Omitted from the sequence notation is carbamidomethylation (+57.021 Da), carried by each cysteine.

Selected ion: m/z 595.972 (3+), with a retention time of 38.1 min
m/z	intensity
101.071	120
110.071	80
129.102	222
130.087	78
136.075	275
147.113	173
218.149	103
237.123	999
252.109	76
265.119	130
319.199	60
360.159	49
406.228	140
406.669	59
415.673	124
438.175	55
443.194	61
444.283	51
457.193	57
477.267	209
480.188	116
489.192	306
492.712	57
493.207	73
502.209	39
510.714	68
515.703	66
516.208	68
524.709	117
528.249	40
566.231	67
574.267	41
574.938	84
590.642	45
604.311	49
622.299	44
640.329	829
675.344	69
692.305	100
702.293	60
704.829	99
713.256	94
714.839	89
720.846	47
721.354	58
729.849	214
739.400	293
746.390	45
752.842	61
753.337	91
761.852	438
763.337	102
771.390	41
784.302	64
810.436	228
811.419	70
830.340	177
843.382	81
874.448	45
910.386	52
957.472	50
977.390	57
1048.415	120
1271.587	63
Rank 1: no confident match
Neutral mass: 1784.894 Da
Seems to contain ions of: TYGGHGEQM[Oxidation]AVYASTAK (3+), giving y1 147.11, y2 218.15, b2 265.12, y3 319.20, y4 406.23, y5 477.27, y6 640.33, y7 739.40, y8 810.44, b8 830.34, y9 957.47, b10 1048.42, y12 1271.59

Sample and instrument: The peptides come from proteins digested with trypsin. For these measurements the instrument was Orbitrap Exploris 480 and fragmentation was done by HCD.